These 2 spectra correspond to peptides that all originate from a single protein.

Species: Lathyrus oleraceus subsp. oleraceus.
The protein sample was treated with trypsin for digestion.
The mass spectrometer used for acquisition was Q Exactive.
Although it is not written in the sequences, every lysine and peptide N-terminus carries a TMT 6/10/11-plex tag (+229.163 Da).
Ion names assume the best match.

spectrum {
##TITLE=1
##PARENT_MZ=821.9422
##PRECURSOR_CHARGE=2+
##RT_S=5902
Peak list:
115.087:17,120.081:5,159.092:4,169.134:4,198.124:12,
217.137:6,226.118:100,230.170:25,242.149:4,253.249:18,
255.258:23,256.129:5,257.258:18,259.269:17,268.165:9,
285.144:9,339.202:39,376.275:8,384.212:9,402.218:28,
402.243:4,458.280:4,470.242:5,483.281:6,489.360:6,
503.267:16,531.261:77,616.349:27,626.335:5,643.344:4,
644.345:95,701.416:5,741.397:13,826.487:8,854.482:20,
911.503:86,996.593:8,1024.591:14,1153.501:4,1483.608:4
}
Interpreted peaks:
402.218,b(2) +GD
531.261,b(3) +E
644.345,b(4) +L
741.397,b(5) +P
854.482,b(6) +L
911.503,b(7) +G
1024.591,b(8) +I
384.212,b(2)-H2O
626.335,b(4)-H2O
503.267,a(3)
616.349,a(4)
826.487,a(6)
996.593,a(8)
198.124,PQ-CO internal
226.118,PQ internal
242.149,QL internal
268.165,PLG internal
339.202,IPQ internal
470.242,PQLM internal
230.170,whole tag
Top candidate: GDELPLGIPQLMM, probability 0.99

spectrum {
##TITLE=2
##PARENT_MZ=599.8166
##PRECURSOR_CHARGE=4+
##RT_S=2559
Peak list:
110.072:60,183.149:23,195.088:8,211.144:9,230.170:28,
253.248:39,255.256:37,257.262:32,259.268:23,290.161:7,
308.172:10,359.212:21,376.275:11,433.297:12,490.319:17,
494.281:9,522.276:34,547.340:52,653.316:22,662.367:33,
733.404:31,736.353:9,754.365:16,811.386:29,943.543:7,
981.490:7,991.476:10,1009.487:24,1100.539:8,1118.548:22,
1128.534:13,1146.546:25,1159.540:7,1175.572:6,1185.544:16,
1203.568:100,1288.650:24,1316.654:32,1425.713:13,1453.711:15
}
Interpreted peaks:
376.275,y(1) +K
433.297,y(2) +G
490.319,y(3) +G
547.340,y(4) +G
662.367,y(5) +N[Deamidated]
733.404,y(6) +A
943.543,y(8) +PL
359.212,b(1) +E
522.276,b(2) +Y
653.316,b(3) +M
754.365,b(4) +T
811.386,b(5) +G
1009.487,b(7) +PT
1146.546,b(8) +H
1203.568,b(9) +G
1316.654,b(10) +I
1453.711,b(11) +H
736.353,b(4)-H2O
991.476,b(7)-H2O
1128.534,b(8)-H2O
494.281,a(2)
981.490,a(7)
1118.548,a(8)
1175.572,a(9)
1288.650,a(10)
1425.713,a(11)
183.149,PL-CO internal
195.088,HG internal
211.144,PL internal
308.172,HGI internal
110.072,immonium H
230.170,whole tag
Top candidate: EYMTGPTHGIHPLAN[Deamidated]GGGK, probability 0.99

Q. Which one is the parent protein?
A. Oil body-associated protein 1A (KIW84_052913, A0A9D4WRN6, Pisum sativum).

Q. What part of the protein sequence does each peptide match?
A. GDELPLGIPQLMM (152-164), EYMTGPTHGIHPLANGGGK (196-214).

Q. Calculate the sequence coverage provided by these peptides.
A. 32 of 239 residues, which is 13%.